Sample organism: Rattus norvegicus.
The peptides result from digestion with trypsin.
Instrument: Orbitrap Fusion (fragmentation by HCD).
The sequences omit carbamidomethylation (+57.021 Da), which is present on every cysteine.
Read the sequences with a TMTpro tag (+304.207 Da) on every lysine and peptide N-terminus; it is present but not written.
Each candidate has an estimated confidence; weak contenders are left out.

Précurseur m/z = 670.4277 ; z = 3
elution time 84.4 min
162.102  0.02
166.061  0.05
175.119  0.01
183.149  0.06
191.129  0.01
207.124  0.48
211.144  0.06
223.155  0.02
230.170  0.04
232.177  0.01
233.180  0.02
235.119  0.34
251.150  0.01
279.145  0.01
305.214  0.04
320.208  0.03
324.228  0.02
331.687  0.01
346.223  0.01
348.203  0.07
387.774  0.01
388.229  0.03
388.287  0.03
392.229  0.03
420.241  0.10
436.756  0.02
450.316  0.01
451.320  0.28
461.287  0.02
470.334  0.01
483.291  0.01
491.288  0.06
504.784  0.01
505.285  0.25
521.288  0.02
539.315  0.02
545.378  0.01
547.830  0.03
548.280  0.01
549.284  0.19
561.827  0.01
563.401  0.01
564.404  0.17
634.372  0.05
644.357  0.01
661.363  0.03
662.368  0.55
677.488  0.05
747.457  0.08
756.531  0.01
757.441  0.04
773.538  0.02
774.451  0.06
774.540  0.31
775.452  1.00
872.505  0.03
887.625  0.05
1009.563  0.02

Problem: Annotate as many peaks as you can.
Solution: y1 451.320, y2 564.404, y3 677.488, y4 774.540, y4^2 387.774, y5 887.625, b1 420.241, b2 549.284, b3 662.368, b4 775.452, b5 872.505, b6 1009.563, b6^2 505.285, b7^2 561.827, y4-18 756.531, b3-18 644.357, b4-18 757.441, a2 521.288, a3 634.372, a4 747.457, LP-28 internal 183.149, PH-28 internal 207.124, LP internal 211.144, HI-28 internal 223.155, PH internal 235.119, HI internal 251.150, LLP internal 324.228, LPH internal 348.203, LLPH internal 461.287, tag ion 305.214

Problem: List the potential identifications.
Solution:
#1 DELLPHILPLLK	secure, 99%